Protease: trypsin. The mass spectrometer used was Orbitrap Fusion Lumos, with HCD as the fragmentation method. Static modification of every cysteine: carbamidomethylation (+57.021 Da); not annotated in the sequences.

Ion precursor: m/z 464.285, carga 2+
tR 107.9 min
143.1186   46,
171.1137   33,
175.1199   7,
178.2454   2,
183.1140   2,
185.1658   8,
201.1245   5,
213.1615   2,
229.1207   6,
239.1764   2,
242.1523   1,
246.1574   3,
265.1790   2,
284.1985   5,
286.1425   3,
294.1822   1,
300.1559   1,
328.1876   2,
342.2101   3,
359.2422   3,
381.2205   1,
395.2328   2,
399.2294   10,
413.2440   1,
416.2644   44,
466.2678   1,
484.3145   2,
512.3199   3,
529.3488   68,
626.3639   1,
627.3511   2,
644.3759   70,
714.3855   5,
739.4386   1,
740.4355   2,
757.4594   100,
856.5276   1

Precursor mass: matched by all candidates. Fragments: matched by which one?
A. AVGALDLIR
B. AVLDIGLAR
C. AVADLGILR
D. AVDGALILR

B - AVLDIGLAR.

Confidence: 99%
Fragment annotation: 175.1199 [y1 +R] | 246.1574 [y2 +A] | 359.2422 [y3 +L] | 416.2644 [y4 +G] | 529.3488 [y5 +I] | 265.1790 [y5++] | 644.3759 [y6 +D] | 757.4594 [y7 +L] | 856.5276 [y8 +V] | 171.1137 [b2 +AV] | 284.1985 [b3 +L] | 399.2294 [b4 +D] | 512.3199 [y5-NH3] | 626.3639 [y6-H2O] | 627.3511 [y6-NH3] | 740.4355 [y7-NH3] | 143.1186 [a2] | 185.1658 [internal-VL-CO] | 201.1245 [internal-LD-CO] | 213.1615 [internal-VL] | 229.1207 [internal-LD] | 242.1523 [internal-GLA] | 286.1425 [internal-DIG] | 328.1876 [internal-VLD]